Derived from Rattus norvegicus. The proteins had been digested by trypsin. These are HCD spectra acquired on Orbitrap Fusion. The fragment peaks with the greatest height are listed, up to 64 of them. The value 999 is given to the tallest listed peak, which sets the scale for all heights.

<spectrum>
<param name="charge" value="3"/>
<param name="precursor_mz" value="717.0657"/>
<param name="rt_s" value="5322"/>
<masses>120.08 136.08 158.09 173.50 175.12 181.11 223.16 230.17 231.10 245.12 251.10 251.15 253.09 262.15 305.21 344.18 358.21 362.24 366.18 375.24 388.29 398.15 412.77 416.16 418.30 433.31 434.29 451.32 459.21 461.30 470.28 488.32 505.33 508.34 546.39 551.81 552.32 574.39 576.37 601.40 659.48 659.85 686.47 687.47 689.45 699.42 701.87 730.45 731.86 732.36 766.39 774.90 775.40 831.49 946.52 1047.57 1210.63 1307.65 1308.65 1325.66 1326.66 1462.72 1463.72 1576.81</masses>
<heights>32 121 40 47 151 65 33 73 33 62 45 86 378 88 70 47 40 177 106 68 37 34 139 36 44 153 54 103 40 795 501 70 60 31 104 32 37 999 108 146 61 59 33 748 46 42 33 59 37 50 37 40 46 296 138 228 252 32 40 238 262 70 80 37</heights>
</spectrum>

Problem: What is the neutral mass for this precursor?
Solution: In daltons, 2148.175, from (m/z − 1.00728) × 3.

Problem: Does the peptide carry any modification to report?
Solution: Yes, it carries a TMTpro tag on the N-terminus.

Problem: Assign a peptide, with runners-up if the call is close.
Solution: (+304.21)-GVILHDYTDTELLLSR
Probability: 0.99

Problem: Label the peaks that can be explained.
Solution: 136.08 = immonium Y, 158.09 = y1-NH3, 175.12 = y1, 223.16 = int. LH-CO, 231.10 = int. TE, 245.12 = y2-NH3, 251.15 = int. LH, 253.09 = int. HD, 262.15 = y2, 305.21 = intact tag, 344.18 = int. TEL, 358.21 = y3-NH3, 362.24 = b1, 366.18 = int. LHD, 375.24 = y3, 412.77 = b5^2, 416.16 = int. HDY, 433.31 = a2, 459.21 = int. DTEL, 461.30 = b2, 470.28 = b6^2, 488.32 = y4, 546.39 = a3, 551.81 = b7^2, 552.32 = b7^2 M+1, 574.39 = b3, 601.40 = y5, 659.48 = a4, 659.85 = b9^2, 687.47 = b4, 730.45 = y6, 731.86 = y12^2, 732.36 = y12^2 M+1, 774.90 = b11^2, 775.40 = b11^2 M+1, 831.49 = y7, 946.52 = y8, 1047.57 = y9, 1210.63 = y10, 1307.65 = y11-H2O, 1308.65 = y11-H2O M+1, 1325.66 = y11, 1326.66 = y11 M+1, 1462.72 = y12, 1463.72 = y12 M+1

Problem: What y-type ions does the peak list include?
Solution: y1, y2, y3, y4, y5, y6, y7, y8, y9, y10, y11 and y12.